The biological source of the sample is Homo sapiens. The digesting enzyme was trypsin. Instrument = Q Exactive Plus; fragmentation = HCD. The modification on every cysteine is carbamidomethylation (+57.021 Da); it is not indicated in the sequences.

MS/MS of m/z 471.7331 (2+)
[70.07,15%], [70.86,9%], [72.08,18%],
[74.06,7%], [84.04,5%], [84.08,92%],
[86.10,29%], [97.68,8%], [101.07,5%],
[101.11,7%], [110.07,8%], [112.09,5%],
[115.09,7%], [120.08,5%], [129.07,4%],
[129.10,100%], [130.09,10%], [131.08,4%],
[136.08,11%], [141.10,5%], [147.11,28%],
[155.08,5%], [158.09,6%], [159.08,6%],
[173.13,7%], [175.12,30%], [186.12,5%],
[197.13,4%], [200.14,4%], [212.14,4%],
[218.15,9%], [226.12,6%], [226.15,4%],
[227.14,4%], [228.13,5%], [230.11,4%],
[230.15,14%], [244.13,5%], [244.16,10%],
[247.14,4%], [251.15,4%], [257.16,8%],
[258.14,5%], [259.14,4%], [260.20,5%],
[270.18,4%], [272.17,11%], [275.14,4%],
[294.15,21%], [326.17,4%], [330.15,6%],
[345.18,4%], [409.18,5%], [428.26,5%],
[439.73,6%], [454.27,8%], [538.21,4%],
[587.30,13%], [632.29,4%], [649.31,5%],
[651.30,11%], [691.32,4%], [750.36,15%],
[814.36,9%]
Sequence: KYLEDM[Oxidation]K
Probability: 0.99
Calculated monoisotopic mass: 941.4528 Da; Error: -1.2 ppm; Explained intensity: 58%; Bond coverage: 6 of 6; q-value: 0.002; Taxon: Homo sapiens; Termini: one end was not made by the enzyme
Peaks accounted for:
129.10,y1-H2O
84.08,imm K-NH3
86.10,imm L/I
147.11,y1
294.15,y2
750.36,y6-CH4SO
230.15,y2-CH4SO
587.30,y5-CH4SO
651.30,y5
136.08,imm Y
130.09,y1-NH3
814.36,y6
101.11,a1
439.73,p-CH4SO^2+
649.31,b5
84.04,imm E-H2O
409.18,y3
275.14,b2-NH3
259.14,b4-NH3^2+
632.29,b5-NH3
538.21,y4
345.18,y3-CH4SO